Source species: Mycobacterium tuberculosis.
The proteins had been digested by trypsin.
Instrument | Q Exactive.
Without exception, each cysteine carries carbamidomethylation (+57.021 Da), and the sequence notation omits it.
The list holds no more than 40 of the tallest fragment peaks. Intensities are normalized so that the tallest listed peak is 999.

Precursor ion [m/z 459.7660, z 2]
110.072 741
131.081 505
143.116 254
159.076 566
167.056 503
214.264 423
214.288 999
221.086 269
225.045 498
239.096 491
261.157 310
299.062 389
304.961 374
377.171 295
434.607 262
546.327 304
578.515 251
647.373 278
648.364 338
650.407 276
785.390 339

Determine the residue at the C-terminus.
Residue: lysine (K).

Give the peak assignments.
mz,ion
261.16,y2
546.33,y5
647.37,y6
159.08,b2
131.08,a2

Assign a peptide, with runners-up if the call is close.
SALTSVVNK (firm)

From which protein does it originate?
DNA gyrase subunit B (gyrB, P9WG45), residues 322 to 330.

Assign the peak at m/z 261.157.
For m/z 261.157, the assignment is y2: the last 2 residues (NK), charge 1+.

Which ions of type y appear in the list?
y2, y5 and y6.